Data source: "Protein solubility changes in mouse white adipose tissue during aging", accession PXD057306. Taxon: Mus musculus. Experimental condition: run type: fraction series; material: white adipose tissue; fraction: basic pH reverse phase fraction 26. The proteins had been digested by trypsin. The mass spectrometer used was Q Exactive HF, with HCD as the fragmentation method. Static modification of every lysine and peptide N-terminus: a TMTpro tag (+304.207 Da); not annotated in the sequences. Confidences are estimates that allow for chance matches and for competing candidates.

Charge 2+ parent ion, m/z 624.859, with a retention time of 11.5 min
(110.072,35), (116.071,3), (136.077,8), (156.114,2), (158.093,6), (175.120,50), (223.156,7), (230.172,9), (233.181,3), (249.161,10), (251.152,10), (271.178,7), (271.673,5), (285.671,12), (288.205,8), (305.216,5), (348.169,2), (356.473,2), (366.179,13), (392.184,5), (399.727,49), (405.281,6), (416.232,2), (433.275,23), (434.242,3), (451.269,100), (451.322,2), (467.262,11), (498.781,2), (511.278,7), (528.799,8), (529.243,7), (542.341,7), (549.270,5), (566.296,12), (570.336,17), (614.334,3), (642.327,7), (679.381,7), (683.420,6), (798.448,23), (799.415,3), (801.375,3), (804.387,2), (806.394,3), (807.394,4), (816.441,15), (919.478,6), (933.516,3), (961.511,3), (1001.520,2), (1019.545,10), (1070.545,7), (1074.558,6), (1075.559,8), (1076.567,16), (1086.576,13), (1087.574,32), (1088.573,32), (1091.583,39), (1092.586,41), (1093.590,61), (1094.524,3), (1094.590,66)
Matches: {"QHLDYIR": "very high"}
Formula: C50[13C]7H90N14[15N]2O15
Calculated mass: 1247.6947 Da
Intensity explained: 51%
Bonds covered: 6 of 6
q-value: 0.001
Protein's organism: Mus musculus
Measured neutral mass: 1247.703 Da
Residues the ladder does not order: none
Fragment ions:
immonium H	110.072
immonium Y	136.077
y1-NH3	158.093
y1	175.120
internal-HL-CO	223.156
internal-HL	251.152
y2-NH3	271.178
y2	288.205
intact tag	305.216
internal-HLD	366.179
internal-LDY	392.184
b4²⁺	399.727
a1	405.281
b1	433.275
y3-NH3	434.242
y3	451.269
b6-H2O²⁺	528.799
internal-HLDY	529.243
a2	542.341
y4-NH3	549.270
y4	566.296
b2	570.336
y5	679.381
b3	683.420
b4	798.448
y6-NH3	799.415
y6	816.441
a5	933.516
b5	961.511